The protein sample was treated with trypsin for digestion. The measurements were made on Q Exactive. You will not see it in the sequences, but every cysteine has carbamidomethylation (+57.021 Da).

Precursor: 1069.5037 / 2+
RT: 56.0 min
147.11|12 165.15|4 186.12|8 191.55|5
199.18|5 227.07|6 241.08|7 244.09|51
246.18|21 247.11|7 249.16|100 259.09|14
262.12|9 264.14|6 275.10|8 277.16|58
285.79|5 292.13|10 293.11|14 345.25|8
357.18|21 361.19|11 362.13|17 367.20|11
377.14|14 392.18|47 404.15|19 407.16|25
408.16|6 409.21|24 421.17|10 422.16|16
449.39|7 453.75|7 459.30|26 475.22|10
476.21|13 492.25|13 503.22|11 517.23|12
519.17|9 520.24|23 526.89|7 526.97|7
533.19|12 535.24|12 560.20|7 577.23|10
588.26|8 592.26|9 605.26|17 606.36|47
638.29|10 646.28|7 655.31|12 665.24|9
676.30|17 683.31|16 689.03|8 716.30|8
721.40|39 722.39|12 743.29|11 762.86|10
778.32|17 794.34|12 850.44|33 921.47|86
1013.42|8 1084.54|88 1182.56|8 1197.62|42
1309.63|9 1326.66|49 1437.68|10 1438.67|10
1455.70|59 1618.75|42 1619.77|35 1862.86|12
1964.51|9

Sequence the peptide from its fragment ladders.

The precursor has m/z 1069.5037 and charge 2+, which gives a neutral mass of 2136.993 Da.

With water plus a proton (19.018) as the starting point, the y ladder from the C-terminus reads:
y1 147.11: +128.09 = K
y2 246.18: +99.07 = V
y3 345.25: +99.07 = V
y4 459.30: +114.05 = N
y5 606.36: +147.06 = F
y6 721.40: +115.04 = D
y7 850.44: +129.04 = E
y8 921.47: +71.03 = A
y9 1084.54: +163.07 = Y
y10 1197.62: +113.08 = L/I
y11 1326.66: +129.04 = E
y12 1455.70: +129.04 = E
y13 1618.75: +163.05 = Y
Difference between MH+ and the last y ion: 519.25 = a gap that this step does not resolve

b ladder, read from the N-terminal end, beginning with a proton (1.007):
b2 277.16: +276.15 = possibly L/I + Y
b3 392.18: +115.02 = D
b4 520.24: +128.06 = Q
b5 683.31: +163.07 = Y

From these steps alone: <gap 276.15>DQYEELYAEDFNVVK. L is written for L/I.

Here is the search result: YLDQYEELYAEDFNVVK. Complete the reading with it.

276.15: YL, 276.147 by calculation
Whole peptide: calculated 2136.989 Da, measured 2136.993.

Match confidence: very strong
Annotation: {"y1": 147.11, "int. EE-H2O": 241.08, "int. DQ": 244.09, "y2": 246.18, "a2": 249.16, "int. EE": 259.09, "int. FN": 262.12, "int. QY-CO": 264.14, "int. YE-H2O": 275.10, "b2": 277.16, "int. QY": 292.13, "int. YE": 293.11, "y3": 345.25, "int. LDQ": 357.18, "int. FNV": 361.19, "int. DFN": 377.14, "b3": 392.18, "int. YEE-H2O": 404.15, "int. DQY": 407.16, "int. QYE": 421.17, "int. YEE": 422.16, "y4": 459.30, "int. DFNV": 476.21, "a4": 492.25, "b4-NH3": 503.22, "b4": 520.24, "int. YEEL": 535.24, "y5": 606.36, "a5": 655.31, "b5": 683.31, "y6": 721.40, "b6-H2O": 794.34, "y7": 850.44, "y8": 921.47, "y9": 1084.54, "y10": 1197.62, "y11-NH3": 1309.63, "y11": 1326.66, "y12-H2O": 1437.68, "y12-NH3": 1438.67, "y12": 1455.70, "y13": 1618.75}